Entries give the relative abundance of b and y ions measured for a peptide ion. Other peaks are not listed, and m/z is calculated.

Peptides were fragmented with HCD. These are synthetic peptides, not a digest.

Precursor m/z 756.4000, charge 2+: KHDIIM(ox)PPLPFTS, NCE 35
106.050 5 y1
207.098 56 y2
266.161 22 b2
354.166 13 y3
377.699 23 b6++
381.188 17 b3
426.226 61 b7++
451.219 100 y4
474.752 36 b8++
494.272 22 b4
531.294 34 b9++
564.303 12 y5
579.821 15 b10++
607.356 39 b5
653.355 11 b11++
661.356 6 y6
703.879 2 b12++
754.392 98 b6
758.408 81 y7
851.444 10 b7
948.497 6 b8
1061.581 71 b9
1305.702 3 b11
1383.698 3 y12

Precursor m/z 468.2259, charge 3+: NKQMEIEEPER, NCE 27
175.119 25 y1
201.111 24 y3++
304.162 3 y2
316.147 13 b5++
330.153 2 y5++
371.204 12 b3
372.689 2 b6++
386.695 5 y6++
401.214 100 y3
502.244 14 b4
530.257 60 y4
631.287 66 b5
644.814 7 y10++
659.299 96 y5
744.371 15 b6
772.384 22 y6
873.413 7 b7
901.426 3 y7
1032.467 2 y8

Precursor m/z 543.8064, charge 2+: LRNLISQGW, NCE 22
205.097 32 y1
262.119 59 y2
270.192 4 b2
305.705 1 b5++
349.221 1 b6++
384.235 1 b3
390.177 9 y3
413.251 2 b7++
441.761 7 b8++
477.209 42 y4
497.319 12 b4
590.293 7 y5
610.404 100 b5
697.436 21 b6
703.377 1 y6
817.420 2 y7
825.494 63 b7
882.516 45 b8
973.521 1 y8

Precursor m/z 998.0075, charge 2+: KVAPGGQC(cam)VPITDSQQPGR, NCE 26
299.208 12 b3
329.193 20 y3
510.303 7 b6
672.342 30 y6
798.393 5 b8
848.907 100 y16++
884.426 75 y17++
888.417 11 y8
897.461 34 b9
933.960 7 y18++
1098.554 93 y10
1323.673 17 b13
1357.653 8 y12
1485.711 6 y13
1666.822 10 b16
1696.807 24 y16

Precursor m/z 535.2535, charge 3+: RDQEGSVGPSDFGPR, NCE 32
175.119 7 y1
265.122 5 b4++
272.135 5 b2
272.172 5 y2
293.633 5 b5++
329.193 22 y3
337.149 5 b6++
388.190 57 y7++
400.194 9 b3
415.194 4 b8++
416.701 19 y8++
476.262 71 y4
529.237 12 b4
586.258 26 b5
591.289 40 y5
673.290 100 b6
678.321 51 y6
772.358 38 b7
775.373 67 y7
829.380 38 b8
832.395 72 y8
931.463 6 y9

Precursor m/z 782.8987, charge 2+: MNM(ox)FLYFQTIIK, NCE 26
147.113 15 y1
246.091 29 b2
260.197 16 y2
373.281 6 y3
393.126 34 b3
474.329 13 y4
540.195 17 b4
602.387 16 y5
653.279 10 b5
660.357 20 y10++
717.378 14 y11++
749.456 50 y6
816.342 7 b6
912.519 100 y7
963.410 4 b7
1025.603 63 y8
1172.671 54 y9
1319.707 13 y10

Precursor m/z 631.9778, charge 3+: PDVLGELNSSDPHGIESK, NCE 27
147.113 12 y1
213.087 67 b2
234.145 27 y2
312.155 83 b3
335.680 7 y6++
363.187 14 y3
384.206 100 y7++
425.239 25 b4
441.719 4 y8++
482.261 4 b5
485.235 5 y9++
528.751 6 y10++
533.293 18 y5
585.773 14 y11++
611.304 24 b6
642.315 22 y12++
670.352 9 y6
681.320 4 b13++
706.836 8 y13++
724.388 11 b7
735.347 77 y14++
766.373 7 b15++
767.405 52 y7
791.889 50 y15++
830.894 12 b16++
838.430 6 b8
841.423 29 y16++
874.410 7 b17++
882.432 11 y8
898.937 20 y17++
969.464 9 y9
1056.496 9 y10
1127.521 19 b11
1170.539 9 y11

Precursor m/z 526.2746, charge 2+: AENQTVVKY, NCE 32
182.081 23 y1
201.087 58 b2
310.176 100 y2
315.130 12 b3
369.213 1 y6++
409.245 30 y3
443.188 3 b4
490.756 1 y8++
508.313 15 y4
544.236 7 b5
609.361 33 y5
643.305 8 b6
737.419 10 y6
742.373 3 b7
851.462 49 y7
980.505 5 y8

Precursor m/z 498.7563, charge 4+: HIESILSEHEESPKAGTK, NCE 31
147.113 21 y1
248.160 3 y2
251.150 34 b2
301.187 10 y6++
305.182 8 y3
344.703 6 y7++
347.200 2 b6++
361.852 19 y10+++
376.219 22 y4
380.193 9 b3
390.716 3 b7++
404.867 5 y11+++
409.224 3 y8++
433.877 19 y12+++
467.225 49 b4
471.572 24 y13+++
473.746 10 y9++
504.314 5 y5
523.767 8 b9++
538.277 3 y15+++
542.275 58 y10++
580.309 41 b5
582.288 5 b16+++
588.288 10 b10++
601.367 10 y6
606.796 15 y11++
615.971 4 b17+++
618.986 3 y17+++
650.312 100 y12++
652.810 14 b11++
688.399 7 y7
693.393 13 b6
696.326 19 b12++
706.854 43 y13++
744.852 4 b13++
763.396 8 y14++
780.425 3 b7
806.912 12 y15++
817.441 9 y8
871.434 6 y16++
909.468 3 b8
946.484 9 y9
1083.543 3 y10

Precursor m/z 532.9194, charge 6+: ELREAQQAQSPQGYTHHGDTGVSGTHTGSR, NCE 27
243.134 2 b2
268.132 2 y8+++
279.143 5 y5++
319.172 5 y3
358.178 3 y7++
364.190 6 b6++
399.235 2 b3
401.694 20 y8++
411.194 2 y13+++
420.220 12 y4
428.220 10 b7++
451.228 2 y9++
456.880 9 y14+++
463.738 9 b8++
479.739 2 y10++
502.566 7 y15+++
527.767 7 b9++
528.278 5 b4
530.263 8 y11++
536.249 20 y16+++
557.279 7 y5
571.283 10 b10++
587.776 2 y12++
590.603 10 y17+++
599.315 10 b5
609.610 100 y18+++
616.287 11 y13++
619.810 2 b11++
652.297 12 y19+++
658.327 3 y6
684.647 71 y20+++
684.816 13 y14++
712.350 1 b13++
713.658 36 y21+++
715.348 6 y7
727.373 18 b6
753.346 3 y15++
756.344 1 y22+++
780.023 2 y23+++
802.380 13 y8
803.869 3 y16++
855.432 5 b7
901.449 2 y9
913.912 5 y18++
926.469 4 b8
1141.560 2 b10

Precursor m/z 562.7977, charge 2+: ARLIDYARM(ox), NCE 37
166.053 8 y1
228.146 16 b2
285.174 1 b5++
322.154 1 y2
341.230 5 b3
393.191 2 y3
454.314 7 b4
480.275 19 b8++
556.255 13 y4
569.341 100 b5
671.282 7 y5
732.404 25 b6
784.366 5 y6
803.441 20 b7
897.450 5 y7
959.542 2 b8